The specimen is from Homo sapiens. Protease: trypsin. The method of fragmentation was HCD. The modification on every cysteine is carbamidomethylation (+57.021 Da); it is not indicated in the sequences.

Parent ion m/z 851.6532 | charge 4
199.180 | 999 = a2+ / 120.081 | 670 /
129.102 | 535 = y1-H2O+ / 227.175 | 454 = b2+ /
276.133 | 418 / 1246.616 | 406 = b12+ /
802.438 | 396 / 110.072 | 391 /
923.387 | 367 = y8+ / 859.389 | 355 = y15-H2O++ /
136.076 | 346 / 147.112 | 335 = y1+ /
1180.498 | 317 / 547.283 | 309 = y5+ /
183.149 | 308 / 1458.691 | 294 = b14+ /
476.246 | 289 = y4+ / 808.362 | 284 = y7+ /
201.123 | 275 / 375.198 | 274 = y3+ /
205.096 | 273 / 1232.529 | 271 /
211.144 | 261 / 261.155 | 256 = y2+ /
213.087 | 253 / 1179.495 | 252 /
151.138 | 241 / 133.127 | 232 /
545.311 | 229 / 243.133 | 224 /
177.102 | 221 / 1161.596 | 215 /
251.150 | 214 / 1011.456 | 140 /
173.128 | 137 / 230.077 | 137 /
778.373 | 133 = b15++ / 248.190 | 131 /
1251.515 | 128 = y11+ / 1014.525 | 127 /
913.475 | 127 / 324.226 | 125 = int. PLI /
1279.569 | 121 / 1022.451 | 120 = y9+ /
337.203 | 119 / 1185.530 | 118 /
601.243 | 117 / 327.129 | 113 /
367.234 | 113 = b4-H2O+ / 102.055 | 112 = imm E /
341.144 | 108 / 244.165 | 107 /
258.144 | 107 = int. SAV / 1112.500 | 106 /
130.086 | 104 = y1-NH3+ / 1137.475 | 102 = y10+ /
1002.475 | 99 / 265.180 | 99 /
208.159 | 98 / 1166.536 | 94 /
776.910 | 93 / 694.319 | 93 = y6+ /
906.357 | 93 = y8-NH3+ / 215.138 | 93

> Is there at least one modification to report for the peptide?
Reportable modification: yes; oxidation on M26.

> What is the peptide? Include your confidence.
LLSAVSSTKDDEPDPLILEENDVDNM[Oxidation]ATNNK
Probability correct: 99%

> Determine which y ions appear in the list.
y1, y2, y3, y4, y5, y6, y7, y8, y9, y10 and y11.